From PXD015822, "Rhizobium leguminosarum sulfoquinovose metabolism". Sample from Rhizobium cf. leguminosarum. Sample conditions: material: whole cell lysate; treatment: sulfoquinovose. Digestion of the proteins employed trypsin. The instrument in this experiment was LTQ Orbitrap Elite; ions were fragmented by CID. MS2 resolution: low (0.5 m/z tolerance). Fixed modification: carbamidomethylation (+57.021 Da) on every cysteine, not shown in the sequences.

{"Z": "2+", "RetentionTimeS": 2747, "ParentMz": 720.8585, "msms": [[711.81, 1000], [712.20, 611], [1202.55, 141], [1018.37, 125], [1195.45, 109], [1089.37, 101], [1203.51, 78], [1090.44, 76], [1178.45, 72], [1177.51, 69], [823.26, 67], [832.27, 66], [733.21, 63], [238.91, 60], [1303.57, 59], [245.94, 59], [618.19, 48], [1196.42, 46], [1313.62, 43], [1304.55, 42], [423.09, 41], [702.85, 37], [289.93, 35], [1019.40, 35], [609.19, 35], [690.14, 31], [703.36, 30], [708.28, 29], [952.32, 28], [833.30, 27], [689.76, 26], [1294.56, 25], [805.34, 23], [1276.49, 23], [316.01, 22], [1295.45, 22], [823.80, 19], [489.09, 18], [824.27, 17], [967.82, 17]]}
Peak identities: y2 245.94, y5 489.09, y6 618.19, y7 733.21, y8 832.27, y9 1018.37, y10 1089.37, y11 1202.55, y12 1303.57, b2 238.91, b4 423.09, b5 609.19, b6 708.28, b7 823.26, b8 952.32, b11 1195.45, b12 1294.56, b7-H2O 805.34, b11-H2O 1177.51, b11-NH3 1178.45, b12-H2O 1276.49, p-H2O^2+ 711.81, y8 M+1 833.30, y9 M+1 1019.40, y10 M+1 1090.44, b11 M+1 1196.42, y11 M+1 1203.51, b12 M+1 1295.45, y12 M+1 1304.55
Assignment: HTLAWVN[Deamidated]EAGDVK
Probability correct: 99%
Alternatives: n/a
Mods: deamidation on N7
Chemical formula: C64H97N17O21
Calculated mass: 1439.7045 Da
Matched intensity: 74%
Cleavages seen: 10 of 12
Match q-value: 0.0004
Observed mass: 1439.702 Da
Order not shown by the fragments: A9-D11